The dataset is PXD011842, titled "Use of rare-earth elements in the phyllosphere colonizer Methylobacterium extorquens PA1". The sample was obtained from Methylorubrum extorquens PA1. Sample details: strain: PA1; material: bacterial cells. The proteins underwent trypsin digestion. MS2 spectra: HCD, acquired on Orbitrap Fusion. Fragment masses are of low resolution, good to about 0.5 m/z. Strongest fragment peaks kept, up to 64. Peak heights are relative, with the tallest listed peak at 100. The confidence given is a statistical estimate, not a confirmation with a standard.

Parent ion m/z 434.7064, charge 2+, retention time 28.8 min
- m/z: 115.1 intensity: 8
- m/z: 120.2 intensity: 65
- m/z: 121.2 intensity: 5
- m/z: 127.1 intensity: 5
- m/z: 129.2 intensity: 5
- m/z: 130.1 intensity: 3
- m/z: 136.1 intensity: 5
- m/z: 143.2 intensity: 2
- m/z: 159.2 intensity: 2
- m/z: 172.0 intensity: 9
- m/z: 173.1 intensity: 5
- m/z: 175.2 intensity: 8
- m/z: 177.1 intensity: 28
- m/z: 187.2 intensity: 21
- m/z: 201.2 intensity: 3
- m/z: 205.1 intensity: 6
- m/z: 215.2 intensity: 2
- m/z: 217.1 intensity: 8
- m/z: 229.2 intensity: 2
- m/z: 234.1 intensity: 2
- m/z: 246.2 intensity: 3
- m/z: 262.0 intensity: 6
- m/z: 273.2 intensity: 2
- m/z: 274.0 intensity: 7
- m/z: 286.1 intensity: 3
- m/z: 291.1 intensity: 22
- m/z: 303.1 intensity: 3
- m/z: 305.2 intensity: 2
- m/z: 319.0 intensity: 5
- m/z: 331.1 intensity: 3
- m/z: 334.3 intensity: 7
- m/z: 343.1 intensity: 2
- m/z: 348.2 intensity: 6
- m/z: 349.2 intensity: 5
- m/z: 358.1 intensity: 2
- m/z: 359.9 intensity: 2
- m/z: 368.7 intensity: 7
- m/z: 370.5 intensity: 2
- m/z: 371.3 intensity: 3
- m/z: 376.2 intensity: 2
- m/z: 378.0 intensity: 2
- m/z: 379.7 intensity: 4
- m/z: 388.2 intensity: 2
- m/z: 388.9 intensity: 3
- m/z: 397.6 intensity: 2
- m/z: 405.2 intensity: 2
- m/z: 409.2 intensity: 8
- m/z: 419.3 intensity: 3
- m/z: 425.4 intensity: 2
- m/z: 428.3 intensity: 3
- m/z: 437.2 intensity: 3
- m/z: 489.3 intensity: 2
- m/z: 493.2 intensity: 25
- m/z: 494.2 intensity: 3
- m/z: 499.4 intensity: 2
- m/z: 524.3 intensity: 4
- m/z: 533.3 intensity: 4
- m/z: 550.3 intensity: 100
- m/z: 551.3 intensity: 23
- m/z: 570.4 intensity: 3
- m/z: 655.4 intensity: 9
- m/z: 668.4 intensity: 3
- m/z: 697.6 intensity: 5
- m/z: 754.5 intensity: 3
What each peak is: 175.2 y1 +R | 493.2 y5 | 550.3 y6 +G | 754.5 y8 +GF | 115.1 b2 +GG | 172.0 b3 +G | 319.0 b4 +F | 376.2 b5 +G | 533.3 y6-NH3 | 358.1 b5-H2O | 291.1 a4 | 120.2 imm. F | 494.2 y5+i | 551.3 y6+i
Possible identities:
1) GGGFGGGGFR (99%)
PTMs: none | Formula: C38H53N13O11 | Share of listed intensity explained: 55% | Bonds covered: 5 of 9 | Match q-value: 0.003 | Order not fixed by the main ion series: G6-F9